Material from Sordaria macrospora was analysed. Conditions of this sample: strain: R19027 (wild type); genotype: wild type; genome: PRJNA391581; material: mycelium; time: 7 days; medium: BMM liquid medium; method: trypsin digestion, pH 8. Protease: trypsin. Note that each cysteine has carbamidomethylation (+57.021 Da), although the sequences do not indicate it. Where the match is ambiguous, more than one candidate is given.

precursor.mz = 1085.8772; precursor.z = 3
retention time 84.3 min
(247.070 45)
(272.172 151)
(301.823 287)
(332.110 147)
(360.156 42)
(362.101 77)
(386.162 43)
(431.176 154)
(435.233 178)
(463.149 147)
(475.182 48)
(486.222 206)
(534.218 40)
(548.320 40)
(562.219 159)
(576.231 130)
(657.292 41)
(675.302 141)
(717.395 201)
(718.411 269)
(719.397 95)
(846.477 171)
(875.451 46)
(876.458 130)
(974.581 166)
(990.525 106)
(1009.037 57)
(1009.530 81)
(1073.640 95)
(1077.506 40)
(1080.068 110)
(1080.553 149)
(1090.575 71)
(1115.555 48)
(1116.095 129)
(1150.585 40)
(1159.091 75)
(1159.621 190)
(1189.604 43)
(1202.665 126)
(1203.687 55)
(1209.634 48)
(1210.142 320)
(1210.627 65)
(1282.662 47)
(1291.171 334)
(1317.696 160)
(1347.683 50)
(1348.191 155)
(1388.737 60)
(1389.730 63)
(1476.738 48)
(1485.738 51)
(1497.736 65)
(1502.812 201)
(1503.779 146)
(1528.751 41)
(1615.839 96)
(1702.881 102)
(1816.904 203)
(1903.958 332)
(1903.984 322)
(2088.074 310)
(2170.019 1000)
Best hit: VTDDMIYTSAAALSNSLNADEVKQGLIYPR
How sure: high, 99%
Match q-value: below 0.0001
Protein match: Malic enzyme (SMACR_02528, A0A8S8ZTS4)
Residues: 774-803
Species: Sordaria macrospora
Observed mass: 3254.610 Da
Order not fixed by the main ion series: V1-D4, S9-A10, S14-N15, S16-L17, G25-L26, P29-R30
Ion assignments: 1291.171 [y24 2+] | 1903.984 [y17] | 2088.074 [y19] | 718.411 [y6] | 1502.812 [y13] | 435.233 [y3] | 846.477 [y7] | 974.581 [y8] | 1317.696 [y11] | 562.219 [b5] | 1348.191 [y25 2+ isotope] | 431.176 [b4] | 272.172 [y2] | 463.149 [TDDM internal] | 332.110 [TDD internal] | 675.302 [b6] | 1202.665 [y10] | 1080.068 [y20 2+] | 1702.881 [y15] | 1073.640 [y9] | 362.101 [DDM internal] | 1159.091 [y22 2+] | 1389.730 [y12 isotope] | 1388.737 [y12] | 1009.037 [y18 2+] | 1347.683 [y25 2+] | 1209.634 [y23 2+] | 475.182 [DDMI internal] | 1282.662 [y24-NH3 2+] | 360.156 [DMI internal] | 657.292 [b6-H2O] | 1150.585 [y22-NH3 2+] | 534.218 [a5] | 548.320 [y4]